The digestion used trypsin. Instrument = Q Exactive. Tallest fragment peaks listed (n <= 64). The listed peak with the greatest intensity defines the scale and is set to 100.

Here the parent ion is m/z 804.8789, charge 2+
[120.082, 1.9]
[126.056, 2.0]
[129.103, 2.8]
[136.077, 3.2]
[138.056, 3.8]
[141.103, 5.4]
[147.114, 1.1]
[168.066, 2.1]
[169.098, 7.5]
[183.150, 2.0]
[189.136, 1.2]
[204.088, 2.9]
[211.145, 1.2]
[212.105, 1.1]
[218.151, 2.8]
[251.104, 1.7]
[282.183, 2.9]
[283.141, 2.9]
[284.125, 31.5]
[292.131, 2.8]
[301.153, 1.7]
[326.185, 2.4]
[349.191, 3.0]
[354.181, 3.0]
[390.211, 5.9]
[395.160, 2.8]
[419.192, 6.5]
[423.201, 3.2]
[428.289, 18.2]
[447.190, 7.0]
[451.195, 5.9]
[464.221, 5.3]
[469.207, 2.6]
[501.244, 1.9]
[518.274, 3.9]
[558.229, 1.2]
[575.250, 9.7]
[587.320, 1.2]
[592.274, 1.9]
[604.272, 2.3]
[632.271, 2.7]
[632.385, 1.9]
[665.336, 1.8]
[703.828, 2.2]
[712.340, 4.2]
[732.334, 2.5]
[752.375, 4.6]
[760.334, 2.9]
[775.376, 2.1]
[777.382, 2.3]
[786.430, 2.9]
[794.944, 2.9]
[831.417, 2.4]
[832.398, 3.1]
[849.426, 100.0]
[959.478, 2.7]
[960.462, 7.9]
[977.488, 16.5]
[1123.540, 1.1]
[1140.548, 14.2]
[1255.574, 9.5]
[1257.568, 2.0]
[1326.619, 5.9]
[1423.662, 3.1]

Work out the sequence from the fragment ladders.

Precursor m/z = 804.8789, charge = 2+, neutral mass = 1607.743 Da.

y series, read from the C-terminus, starting from water plus a proton (19.018):
y(n) 189.136: +170.118 = a gap that fits A + V, or G + L/I (order open)
y(n) 390.211: +201.075 = a gap that fits N + S (order open)
y(n) 518.274: +128.063 = Q
y(n) 665.336: +147.062 = F
y(n) 752.375: +87.039 = S
y(n) 849.426: +97.051 = P
y(n) 977.488: +128.062 = Q
y(n) 1140.548: +163.060 = Y
y(n) 1255.574: +115.026 = D
y(n) 1326.619: +71.045 = A
y(n) 1423.662: +97.043 = P
What remains between the final y ion and the whole peptide (MH+)? 185.09 = a gap that fits A + N, or G + Q (order open)

Stepping through the b ions from the N-terminus, beginning from a proton (1.007):
b(n) 283.141: +282.134 = an unassigned stretch
b(n) 354.181: +71.040 = A
b(n) 469.207: +115.026 = D
b(n) 632.271: +163.064 = Y
b(n) 760.334: +128.063 = Q

These singly charged ions give only part of the sequence: <gap 185.09>PADYQPSFQ<gap 201.075><gap 170.118>.

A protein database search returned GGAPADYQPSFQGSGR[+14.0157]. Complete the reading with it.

185.09 = GGA (calculated 185.080)
201.075 = GSG (calculated 201.075)
170.118 = R[+14.0157] (calculated 170.117)
Whole peptide: calculated 1607.733 Da, measured 1607.743.

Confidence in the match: strong
Ion assignments: 189.14 -> y1, 390.21 -> y4, 518.27 -> y5, 665.34 -> y6, 752.38 -> y7, 849.43 -> y8, 977.49 -> y9, 1140.55 -> y10, 1255.57 -> y11, 1326.62 -> y12, 1423.66 -> y13, 712.34 -> y13^2+, 283.14 -> b4, 354.18 -> b5, 469.21 -> b6, 632.27 -> b7, 760.33 -> b8, 501.24 -> y5-NH3, 831.42 -> y8-H2O, 832.40 -> y8-NH3, 959.48 -> y9-H2O, 960.46 -> y9-NH3, 1123.54 -> y10-NH3, 703.83 -> y13-NH3^2+, 451.20 -> b6-H2O, 326.19 -> a5, 604.27 -> a7, 732.33 -> a8, 141.10 -> internal-AP-CO, 169.10 -> internal-AP, 284.13 -> internal-PAD, 292.13 -> internal-YQ, 447.19 -> internal-PADY, 575.25 -> internal-PADYQ, 120.08 -> imm F, 136.08 -> imm Y